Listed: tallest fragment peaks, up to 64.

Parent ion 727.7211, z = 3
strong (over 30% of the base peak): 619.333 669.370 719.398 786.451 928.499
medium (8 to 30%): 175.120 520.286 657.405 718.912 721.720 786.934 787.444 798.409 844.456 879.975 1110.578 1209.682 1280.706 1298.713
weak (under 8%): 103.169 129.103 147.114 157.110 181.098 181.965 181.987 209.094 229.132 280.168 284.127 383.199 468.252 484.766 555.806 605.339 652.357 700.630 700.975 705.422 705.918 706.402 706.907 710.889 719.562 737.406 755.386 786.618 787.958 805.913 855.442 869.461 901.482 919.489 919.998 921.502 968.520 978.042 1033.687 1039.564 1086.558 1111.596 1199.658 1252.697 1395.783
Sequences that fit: {"EPVPADVGREPLSTEKETVK": 0.90}
Modified residues: none
Calculated monoisotopic mass: 2180.1325 Da
Precursor error: +4.1 ppm
Backbone bonds with an ion: 8 of 19
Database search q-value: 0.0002
Annotation: 147.114 -> y1; 921.502 -> y8; 737.406 -> y13^2+; 786.934 -> y14^2+; 844.456 -> y15^2+; 879.975 -> y16^2+; 928.499 -> y17^2+; 619.333 -> y17^3+; 978.042 -> y18^2+; 652.357 -> y18^3+; 129.103 -> y1-H2O; 919.489 -> y17-H2O^2+; 919.998 -> y17-NH3^2+; 209.094 -> b2-H2O; 721.720 -> p-H2O^3+; 284.127 -> internal PAD; 383.199 -> internal VPAD
Apparently also in the isolation window: RVIGQDEAVAAVAR [z=2] - 175.120 -> y1; 669.370 -> b6; 786.451 -> y8; 869.461 -> b8; 901.482 -> y9; 968.520 -> b9; 1039.564 -> b10; 1086.558 -> y11; 1280.706 -> b13; 1298.713 -> y13

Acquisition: Sample source (organism): Acididesulfobacillus acetoxydans. Conditions of this sample: strain: DSM 29876; material: cells; medium: anoxic basal medium with glycerol and yeast extract; time: mid-exponential phase; treatment: sulfate as electron acceptor (20 mM sulfate). Enzyme used for proteolysis: trypsin. Acquired on Orbitrap Exploris 480 with HCD.